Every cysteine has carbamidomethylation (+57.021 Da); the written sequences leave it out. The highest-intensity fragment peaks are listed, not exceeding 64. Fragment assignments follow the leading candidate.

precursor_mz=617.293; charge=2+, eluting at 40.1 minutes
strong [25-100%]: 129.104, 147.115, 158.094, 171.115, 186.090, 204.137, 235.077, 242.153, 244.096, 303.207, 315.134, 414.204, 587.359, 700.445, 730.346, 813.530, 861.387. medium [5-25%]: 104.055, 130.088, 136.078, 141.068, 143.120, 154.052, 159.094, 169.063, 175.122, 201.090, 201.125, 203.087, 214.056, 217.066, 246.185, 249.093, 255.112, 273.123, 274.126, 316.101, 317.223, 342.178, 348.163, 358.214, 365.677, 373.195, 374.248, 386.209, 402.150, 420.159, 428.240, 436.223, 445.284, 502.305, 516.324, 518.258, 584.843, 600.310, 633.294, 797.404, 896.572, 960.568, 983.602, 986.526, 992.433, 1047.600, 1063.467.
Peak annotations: {"y1": 175.122, "y4": 518.258, "y5": 633.294, "y6": 730.346, "y6++": 365.677, "y7": 861.387, "y8": 992.433, "y9": 1063.467, "b2": 171.115, "b3": 242.153, "b4": 373.195, "y1-NH3": 158.094, "y3-NH3": 386.209, "a2": 143.120, "int. AAM": 274.126, "immonium M": 104.055}
Likeliest peptide: VAAMMPDDVER 0.99
Mods: none; Monoisotopic mass: 1232.5529 Da; Intensity explained: 29%; Bonds covered: 7 of 10; Neutral mass: 1232.571 Da; Order not fixed by the main ion series: V1-A2, D8-E10
Another precursor seems to contribute: NASM[Oxidation]ILAAQAVK (2+, m/z 616.85): y1 147.115, b2 186.090, y2 246.185, b3 273.123, y3 317.223, b4 420.159, y4 445.284, y5 516.324, y6 587.359, y7 700.445, y8 813.530, y9 960.568, y10 1047.600

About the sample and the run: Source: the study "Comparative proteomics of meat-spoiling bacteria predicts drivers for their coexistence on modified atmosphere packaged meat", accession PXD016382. Sample conditions: material: bacterial cells; medium: meat simulation medium; time: exponential growth phase. The proteins had been digested by trypsin. Peptides were fragmented with HCD and the spectra were recorded on Q Exactive HF-X.